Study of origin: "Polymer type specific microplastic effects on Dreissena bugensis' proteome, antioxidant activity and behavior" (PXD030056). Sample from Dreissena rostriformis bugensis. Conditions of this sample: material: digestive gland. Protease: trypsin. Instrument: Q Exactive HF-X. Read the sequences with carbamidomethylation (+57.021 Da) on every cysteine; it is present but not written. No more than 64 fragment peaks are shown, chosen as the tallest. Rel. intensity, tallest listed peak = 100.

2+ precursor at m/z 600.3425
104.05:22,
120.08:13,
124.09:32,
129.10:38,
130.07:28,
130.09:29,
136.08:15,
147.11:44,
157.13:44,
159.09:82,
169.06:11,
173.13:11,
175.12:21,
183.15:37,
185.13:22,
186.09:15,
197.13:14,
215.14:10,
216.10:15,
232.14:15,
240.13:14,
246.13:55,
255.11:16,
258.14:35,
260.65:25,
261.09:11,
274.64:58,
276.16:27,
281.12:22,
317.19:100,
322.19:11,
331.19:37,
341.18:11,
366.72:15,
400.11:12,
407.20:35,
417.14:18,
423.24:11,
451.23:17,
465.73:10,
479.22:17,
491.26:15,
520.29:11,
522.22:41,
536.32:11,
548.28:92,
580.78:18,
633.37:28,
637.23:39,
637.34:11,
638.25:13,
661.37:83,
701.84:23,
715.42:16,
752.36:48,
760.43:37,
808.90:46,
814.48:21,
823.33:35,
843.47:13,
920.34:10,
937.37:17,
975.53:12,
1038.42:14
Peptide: ANSLVNPMLLK (0.90)
PTMs: none
Elemental formula: C53H94N14O15S
Calculated monoisotopic mass: 1198.6744 Da
Cleavages seen: 4 of 10
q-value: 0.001
Fragment annotation:
mz,ion
147.11,y(1)
129.10,y(1)-H2O
130.09,y(1)-NH3
104.05,Imm-M
814.48,y(7)
715.42,y(6)
255.11,b(3)-H2O
186.09,b(2)
169.06,b(2)-NH3